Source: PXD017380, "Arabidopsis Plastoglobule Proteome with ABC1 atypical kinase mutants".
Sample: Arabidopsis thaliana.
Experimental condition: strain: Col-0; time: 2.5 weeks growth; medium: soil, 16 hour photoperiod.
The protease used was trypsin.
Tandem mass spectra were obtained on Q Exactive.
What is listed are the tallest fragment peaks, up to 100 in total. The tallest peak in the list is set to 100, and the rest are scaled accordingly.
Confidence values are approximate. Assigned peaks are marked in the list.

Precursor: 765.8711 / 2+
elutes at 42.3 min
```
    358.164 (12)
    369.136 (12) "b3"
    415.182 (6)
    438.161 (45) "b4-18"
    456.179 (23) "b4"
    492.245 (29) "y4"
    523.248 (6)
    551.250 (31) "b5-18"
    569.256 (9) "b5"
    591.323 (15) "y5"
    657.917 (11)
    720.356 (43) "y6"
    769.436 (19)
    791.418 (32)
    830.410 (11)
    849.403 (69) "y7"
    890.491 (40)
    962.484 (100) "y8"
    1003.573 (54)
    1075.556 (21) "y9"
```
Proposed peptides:
#1 [-17.0265]-QQESLLEEVSETR (0.99)
Monoisotopic mass: 1529.7209 Da; Protein: UPF0496 protein At3g28270 (At3g28270, Q9LHD9); Species: Arabidopsis thaliana; Precursor neutral mass: 1529.728 Da; Order taken from the database: Q1-E3, S10-R13
Probably mixed in: IEDAVLVALNNGFR, charge 2, m/z 765.92; its peaks: 358.164 [b3] | 791.418 [y7] | 890.491 [y8] | 1003.573 [y9]